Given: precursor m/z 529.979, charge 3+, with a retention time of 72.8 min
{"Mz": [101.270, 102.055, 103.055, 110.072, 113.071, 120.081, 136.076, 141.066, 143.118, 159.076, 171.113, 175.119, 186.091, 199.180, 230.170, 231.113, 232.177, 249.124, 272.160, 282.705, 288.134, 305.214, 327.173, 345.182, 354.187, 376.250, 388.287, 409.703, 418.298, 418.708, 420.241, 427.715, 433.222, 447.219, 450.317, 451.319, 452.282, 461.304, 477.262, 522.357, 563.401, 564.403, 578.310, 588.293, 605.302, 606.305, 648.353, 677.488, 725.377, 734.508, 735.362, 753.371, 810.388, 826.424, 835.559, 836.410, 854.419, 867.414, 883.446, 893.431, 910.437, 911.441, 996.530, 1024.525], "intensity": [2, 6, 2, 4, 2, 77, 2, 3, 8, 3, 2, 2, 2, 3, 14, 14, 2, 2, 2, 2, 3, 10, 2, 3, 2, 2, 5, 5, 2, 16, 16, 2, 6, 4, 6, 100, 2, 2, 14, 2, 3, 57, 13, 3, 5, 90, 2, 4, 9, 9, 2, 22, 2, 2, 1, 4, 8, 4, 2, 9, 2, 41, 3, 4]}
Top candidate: [TMTpro]-DGEFTGLLK[TMTpro]
Confidence in the match: very strong
Competing matches: none
Calculated monoisotopic mass: 1586.9165 Da
Backbone bonds with an ion: 8 of 8
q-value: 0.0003
Measured neutral mass: 1586.915 Da
Fragment ions: 102.055 [immonium E], 120.081 [immonium F], 141.066 [int TG-H2O], 143.118 [int GL-CO], 159.076 [int TG], 171.113 [int GL], 231.113 [int FT-H2O], 249.124 [int FT], 272.160 [int TGL], 282.705 [y2++], 305.214 [whole tag], 420.241 [b1], 451.319 [y1], 477.262 [b2], 564.403 [y2], 578.310 [a3], 588.293 [b3-H2O], 606.305 [b3], 677.488 [y3], 725.377 [a4], 734.508 [y4], 735.362 [b4-H2O], 753.371 [b4], 826.424 [a5], 835.559 [y5], 836.410 [b5-H2O], 854.419 [b5], 883.446 [a6], 893.431 [b6-H2O], 911.441 [b6], 996.530 [a7], 1024.525 [b7]

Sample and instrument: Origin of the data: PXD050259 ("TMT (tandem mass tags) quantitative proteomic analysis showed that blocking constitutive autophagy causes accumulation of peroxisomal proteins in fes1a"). Species: Arabidopsis thaliana. Sample conditions: material: seedlings; medium: MS solid medium. Digested with trypsin. Which instrument and fragmentation? Q Exactive HF and HCD.